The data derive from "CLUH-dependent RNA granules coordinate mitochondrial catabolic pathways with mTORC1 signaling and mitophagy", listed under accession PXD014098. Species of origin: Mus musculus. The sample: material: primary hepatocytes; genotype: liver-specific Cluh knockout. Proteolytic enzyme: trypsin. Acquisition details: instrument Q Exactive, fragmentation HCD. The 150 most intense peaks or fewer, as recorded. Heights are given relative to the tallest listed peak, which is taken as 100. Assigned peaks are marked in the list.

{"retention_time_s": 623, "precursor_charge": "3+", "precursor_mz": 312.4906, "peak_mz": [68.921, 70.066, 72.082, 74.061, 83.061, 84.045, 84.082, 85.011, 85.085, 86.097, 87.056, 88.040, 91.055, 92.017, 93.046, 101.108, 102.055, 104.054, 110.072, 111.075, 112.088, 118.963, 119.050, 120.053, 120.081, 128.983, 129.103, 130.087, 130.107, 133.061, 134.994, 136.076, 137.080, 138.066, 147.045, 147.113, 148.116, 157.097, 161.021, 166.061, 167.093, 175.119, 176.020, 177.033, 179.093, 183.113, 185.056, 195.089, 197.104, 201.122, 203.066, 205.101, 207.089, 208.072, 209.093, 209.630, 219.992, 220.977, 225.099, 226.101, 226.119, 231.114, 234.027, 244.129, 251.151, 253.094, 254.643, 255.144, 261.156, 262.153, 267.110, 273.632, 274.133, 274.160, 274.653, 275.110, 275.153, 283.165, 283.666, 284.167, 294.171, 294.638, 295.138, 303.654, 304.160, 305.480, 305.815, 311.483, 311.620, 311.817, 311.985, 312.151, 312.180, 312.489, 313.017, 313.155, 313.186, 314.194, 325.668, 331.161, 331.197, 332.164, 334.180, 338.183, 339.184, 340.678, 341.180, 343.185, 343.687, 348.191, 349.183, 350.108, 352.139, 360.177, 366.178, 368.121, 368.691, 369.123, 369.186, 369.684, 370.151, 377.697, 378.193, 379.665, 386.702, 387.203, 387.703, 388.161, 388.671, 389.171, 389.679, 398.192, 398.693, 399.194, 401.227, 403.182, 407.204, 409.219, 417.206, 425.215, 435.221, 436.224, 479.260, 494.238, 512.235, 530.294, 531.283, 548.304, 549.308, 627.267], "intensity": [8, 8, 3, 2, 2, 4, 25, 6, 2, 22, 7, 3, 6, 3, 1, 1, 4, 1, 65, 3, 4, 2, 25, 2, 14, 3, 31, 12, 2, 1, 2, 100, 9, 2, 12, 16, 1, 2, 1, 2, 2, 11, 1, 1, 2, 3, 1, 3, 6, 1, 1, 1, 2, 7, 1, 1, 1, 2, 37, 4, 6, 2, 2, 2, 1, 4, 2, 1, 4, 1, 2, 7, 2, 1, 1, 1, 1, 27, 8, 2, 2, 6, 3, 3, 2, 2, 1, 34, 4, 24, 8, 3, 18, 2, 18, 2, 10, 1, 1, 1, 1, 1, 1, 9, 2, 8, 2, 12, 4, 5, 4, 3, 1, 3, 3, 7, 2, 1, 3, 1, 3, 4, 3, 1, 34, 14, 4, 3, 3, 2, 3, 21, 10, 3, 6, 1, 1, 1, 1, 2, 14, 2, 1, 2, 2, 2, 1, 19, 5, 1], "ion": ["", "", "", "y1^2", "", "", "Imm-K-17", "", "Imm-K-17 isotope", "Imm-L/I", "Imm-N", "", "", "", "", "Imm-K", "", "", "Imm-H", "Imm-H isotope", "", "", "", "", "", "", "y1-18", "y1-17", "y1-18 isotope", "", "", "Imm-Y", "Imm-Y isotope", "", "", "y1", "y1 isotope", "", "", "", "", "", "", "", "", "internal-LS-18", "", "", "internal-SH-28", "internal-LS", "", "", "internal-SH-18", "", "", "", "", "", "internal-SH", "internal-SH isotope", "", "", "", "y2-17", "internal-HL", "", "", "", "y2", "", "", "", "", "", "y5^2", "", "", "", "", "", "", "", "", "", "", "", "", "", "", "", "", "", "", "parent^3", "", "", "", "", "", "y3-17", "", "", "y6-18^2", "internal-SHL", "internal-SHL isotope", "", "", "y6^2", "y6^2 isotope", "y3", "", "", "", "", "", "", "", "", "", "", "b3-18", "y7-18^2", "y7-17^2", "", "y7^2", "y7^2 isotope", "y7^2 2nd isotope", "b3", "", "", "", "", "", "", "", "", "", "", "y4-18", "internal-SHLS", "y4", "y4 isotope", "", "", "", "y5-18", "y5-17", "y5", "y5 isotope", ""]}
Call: YSHLSSNK - 0.99
Molecular formula: C40H62N12O14
Calculated monoisotopic mass: 934.4508 Da
Bonds covered: 7 of 7
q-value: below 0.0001
Neutral mass: 934.450 Da
Order not fixed by the main ion series: none